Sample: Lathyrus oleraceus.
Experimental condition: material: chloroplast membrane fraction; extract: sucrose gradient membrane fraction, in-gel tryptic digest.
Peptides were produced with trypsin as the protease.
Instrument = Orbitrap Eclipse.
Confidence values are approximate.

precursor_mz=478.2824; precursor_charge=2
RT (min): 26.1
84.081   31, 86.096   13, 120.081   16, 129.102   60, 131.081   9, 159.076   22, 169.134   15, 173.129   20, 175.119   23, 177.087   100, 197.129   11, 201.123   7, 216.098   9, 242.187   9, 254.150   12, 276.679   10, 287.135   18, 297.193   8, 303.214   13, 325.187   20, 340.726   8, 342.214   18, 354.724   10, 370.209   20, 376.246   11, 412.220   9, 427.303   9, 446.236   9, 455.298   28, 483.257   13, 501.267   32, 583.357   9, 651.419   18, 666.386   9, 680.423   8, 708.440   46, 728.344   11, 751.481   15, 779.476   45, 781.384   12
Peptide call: LKGGVPVGASA [99%]
Modifications: none; Molecular formula: C42H74N12O13; Precursor mass error: +0.4 ppm; Matched intensity: 67%; Cleavages seen: 6 of 10; Protein match: Sedoheptulose-1,7-bisphosphatase, chloroplastic (KIW84_053711, A0A9D4WVP7); Residues: 377-387; Taxon: Pisum sativum; Measured neutral mass: 954.550 Da
What each peak is: 84.081 (immonium K-NH3), 86.096 (immonium L/I), 159.076 (y2-H2O), 169.134 (internal VP-CO), 177.087 (y2), 197.129 (internal VP), 216.098 (internal GAS), 242.187 (b2), 254.150 (internal GVP), 276.679 (b6++), 287.135 (y4-H2O), 325.187 (internal PVGA), 342.214 (internal KGGV), 354.724 (b8++), 412.220 (internal PVGAS), 427.303 (a5), 455.298 (b5), 483.257 (y6-H2O), 501.267 (y6), 651.419 (b7), 708.440 (b8), 751.481 (a9), 779.476 (b9)